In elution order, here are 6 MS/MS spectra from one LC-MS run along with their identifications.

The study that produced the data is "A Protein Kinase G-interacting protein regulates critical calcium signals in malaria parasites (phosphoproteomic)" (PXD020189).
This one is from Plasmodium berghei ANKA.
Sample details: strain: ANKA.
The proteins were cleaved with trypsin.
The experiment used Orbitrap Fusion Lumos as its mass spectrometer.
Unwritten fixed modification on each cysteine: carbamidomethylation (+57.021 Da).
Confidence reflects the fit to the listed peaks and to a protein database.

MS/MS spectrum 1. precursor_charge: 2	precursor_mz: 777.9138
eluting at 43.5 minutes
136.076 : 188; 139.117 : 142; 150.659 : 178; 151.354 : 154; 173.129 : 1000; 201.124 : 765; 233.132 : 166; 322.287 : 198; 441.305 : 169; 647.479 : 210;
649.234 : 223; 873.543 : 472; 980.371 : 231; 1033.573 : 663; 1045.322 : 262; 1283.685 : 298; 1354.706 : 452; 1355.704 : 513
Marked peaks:
136.076  immonium Y
173.129  a2
201.124  b2
873.543  y8
1033.573  y9
1354.706  y12
1355.704  y12 isotope
Matches: {"TVASYCGESVILKK": "90%"}
Error: +0.5 ppm
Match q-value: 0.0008
Species: Plasmodium berghei

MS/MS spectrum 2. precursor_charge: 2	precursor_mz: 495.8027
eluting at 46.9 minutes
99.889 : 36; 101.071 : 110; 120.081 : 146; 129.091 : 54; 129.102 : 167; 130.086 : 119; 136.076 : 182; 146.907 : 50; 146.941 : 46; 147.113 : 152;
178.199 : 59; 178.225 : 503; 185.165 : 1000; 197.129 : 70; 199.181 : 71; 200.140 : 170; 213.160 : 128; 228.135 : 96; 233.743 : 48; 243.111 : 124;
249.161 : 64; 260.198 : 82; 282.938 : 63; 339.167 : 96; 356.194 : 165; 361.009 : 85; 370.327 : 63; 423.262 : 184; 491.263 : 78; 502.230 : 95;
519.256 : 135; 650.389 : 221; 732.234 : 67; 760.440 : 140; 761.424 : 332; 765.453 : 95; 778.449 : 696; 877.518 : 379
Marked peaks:
101.071  immonium Q
129.102  y1-H2O
130.086  y1-NH3
136.076  immonium Y
147.113  y1
185.165  a2
200.140  internal VQ-CO
213.160  b2
228.135  internal VQ
243.111  internal QN
260.198  y2
356.194  internal QNL
423.262  y3
519.256  internal QNLY
650.389  y5
761.424  y6-NH3
778.449  y6
877.518  y7
Matches: {"IVQNLYIK": "99%"}
Error: -0.1 ppm
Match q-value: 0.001

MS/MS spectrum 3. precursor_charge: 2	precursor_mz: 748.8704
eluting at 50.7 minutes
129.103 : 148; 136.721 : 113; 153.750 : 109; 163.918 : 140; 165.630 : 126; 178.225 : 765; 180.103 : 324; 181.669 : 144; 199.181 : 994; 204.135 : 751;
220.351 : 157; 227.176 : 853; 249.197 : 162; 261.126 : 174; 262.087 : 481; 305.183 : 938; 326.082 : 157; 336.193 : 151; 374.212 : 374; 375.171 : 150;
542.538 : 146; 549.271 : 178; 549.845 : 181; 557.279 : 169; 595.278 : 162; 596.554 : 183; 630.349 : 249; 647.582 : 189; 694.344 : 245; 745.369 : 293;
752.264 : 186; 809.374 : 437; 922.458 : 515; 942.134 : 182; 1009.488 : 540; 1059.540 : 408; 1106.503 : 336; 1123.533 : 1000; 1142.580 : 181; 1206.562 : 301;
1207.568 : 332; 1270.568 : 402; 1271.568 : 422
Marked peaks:
129.103  y1-H2O
199.181  a2
204.135  y2
227.176  b2
261.126  internal LM[Oxidation]
262.087  internal M[Oxidation]N
305.183  y3
374.212  b3
375.171  internal LM[Oxidation]N
557.279  b5-H2O
630.349  y6-CH4SO
694.344  y6
809.374  y7
922.458  y8
1009.488  y9
1059.540  y10-CH4SO
1106.503  y10-NH3
1123.533  y10
1270.568  y11
1271.568  y11 isotope
Matches: {"ILM[Oxidation]NSLDM[Oxidation]EITGK": "99%"}
Error: +0.0 ppm
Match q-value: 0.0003
Species: Plasmodium berghei

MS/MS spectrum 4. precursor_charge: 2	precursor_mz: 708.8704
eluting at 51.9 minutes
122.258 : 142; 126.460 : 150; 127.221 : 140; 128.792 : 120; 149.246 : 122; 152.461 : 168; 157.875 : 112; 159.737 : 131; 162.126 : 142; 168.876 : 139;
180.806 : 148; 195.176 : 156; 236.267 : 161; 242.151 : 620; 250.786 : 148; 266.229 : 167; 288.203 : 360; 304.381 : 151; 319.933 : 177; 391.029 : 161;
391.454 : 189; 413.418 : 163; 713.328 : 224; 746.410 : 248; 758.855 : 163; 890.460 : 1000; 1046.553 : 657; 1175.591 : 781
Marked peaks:
242.151  b2
288.203  y2
746.410  y6
890.460  y8
1046.553  y10
1175.591  y11
Matches: {"LQEGVGSTIEDLR": "90%"}
Error: +0.4 ppm
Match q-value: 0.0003
Species: Plasmodium berghei

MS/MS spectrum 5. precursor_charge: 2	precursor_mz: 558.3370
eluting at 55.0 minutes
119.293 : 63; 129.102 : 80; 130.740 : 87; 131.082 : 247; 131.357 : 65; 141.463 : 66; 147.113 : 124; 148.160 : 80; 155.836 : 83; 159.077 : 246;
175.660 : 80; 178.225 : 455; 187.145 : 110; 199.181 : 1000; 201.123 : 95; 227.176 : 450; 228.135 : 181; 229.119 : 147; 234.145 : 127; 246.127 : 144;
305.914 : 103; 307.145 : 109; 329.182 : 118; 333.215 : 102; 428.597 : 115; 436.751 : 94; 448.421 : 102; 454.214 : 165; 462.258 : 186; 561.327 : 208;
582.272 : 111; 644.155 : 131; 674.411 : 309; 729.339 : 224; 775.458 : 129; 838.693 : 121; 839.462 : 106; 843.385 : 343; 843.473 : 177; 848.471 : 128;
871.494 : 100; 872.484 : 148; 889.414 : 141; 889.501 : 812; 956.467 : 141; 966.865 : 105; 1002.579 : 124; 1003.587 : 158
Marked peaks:
129.102  y1-H2O
147.113  y1
199.181  a2
201.123  internal VE-CO
227.176  b2
228.135  internal LN
229.119  internal VE
234.145  y2
329.182  internal LNT
333.215  y3
462.258  y4
561.327  y5
674.411  y6
775.458  y7
871.494  y8-H2O
872.484  y8-NH3
889.501  y8
1002.579  y9
Matches: {"LLNTLVEVSK": "99%"}
Error: -0.3 ppm
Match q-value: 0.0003
Species: Plasmodium berghei

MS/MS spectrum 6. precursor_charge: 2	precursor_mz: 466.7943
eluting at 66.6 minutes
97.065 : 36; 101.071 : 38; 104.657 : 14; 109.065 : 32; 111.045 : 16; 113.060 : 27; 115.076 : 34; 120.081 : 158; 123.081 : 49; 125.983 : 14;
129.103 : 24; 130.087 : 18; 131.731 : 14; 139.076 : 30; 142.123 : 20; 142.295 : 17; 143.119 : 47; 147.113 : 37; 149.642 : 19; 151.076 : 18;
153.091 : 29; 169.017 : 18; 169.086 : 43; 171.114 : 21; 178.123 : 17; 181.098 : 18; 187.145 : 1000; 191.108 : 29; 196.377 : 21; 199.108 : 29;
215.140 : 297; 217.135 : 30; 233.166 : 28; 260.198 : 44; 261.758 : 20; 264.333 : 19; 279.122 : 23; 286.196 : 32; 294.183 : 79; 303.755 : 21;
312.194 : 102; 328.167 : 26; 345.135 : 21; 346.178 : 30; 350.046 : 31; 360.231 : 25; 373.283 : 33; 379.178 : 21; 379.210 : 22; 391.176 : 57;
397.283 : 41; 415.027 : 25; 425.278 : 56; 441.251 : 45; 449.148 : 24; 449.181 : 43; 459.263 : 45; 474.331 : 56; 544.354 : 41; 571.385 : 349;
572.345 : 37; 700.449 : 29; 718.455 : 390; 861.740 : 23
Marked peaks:
120.081  immonium F
129.103  y1-H2O
130.087  y1-NH3
147.113  y1
171.114  internal PT-CO
181.098  internal PT-H2O
187.145  a2
199.108  internal PT
215.140  b2
260.198  y2
286.196  y5++
294.183  internal PTL-H2O
312.194  internal PTL
328.167  internal FPT-H2O
346.178  internal FPT
373.283  y3
425.278  internal PTLL
441.251  b4-H2O
459.263  b4
474.331  y4
571.385  y5
700.449  y6-H2O
718.455  y6
Matches: {"TLFPTLLK": "99%"}
Error: -0.2 ppm
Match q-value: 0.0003
Species: Plasmodium berghei